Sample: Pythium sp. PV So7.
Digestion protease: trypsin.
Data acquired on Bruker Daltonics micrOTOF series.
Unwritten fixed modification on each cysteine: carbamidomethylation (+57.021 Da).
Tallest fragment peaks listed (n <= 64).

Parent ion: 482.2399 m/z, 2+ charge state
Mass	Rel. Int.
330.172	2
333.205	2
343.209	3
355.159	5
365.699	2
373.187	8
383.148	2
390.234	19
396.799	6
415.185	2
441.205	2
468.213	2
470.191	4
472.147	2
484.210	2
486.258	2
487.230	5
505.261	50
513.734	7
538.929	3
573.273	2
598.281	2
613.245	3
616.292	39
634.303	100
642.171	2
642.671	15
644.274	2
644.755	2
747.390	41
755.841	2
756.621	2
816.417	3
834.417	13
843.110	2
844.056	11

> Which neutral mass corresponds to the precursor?
962.465 Da, where the mass equals 2 times (m/z − 1.00728).

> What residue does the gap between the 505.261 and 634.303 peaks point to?
The observed gap, 129.042, agrees with the residue mass of glutamate (E), 129.043.

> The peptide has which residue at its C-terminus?
The residue is lysine (K).

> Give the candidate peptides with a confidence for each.
ESIEDGVSK
Certainty: near certain, 99%

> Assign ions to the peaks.
390.234 → y4
415.185 → IEDG internal
505.261 → y5
613.245 → b6-H2O
616.292 → y6-H2O
634.303 → y6
747.390 → y7
816.417 → y8-H2O
834.417 → y8

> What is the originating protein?
ADF-H domain-containing protein (P43SY_007558, A0AAD5M5V9, Pythium insidiosum), residues 133 to 141.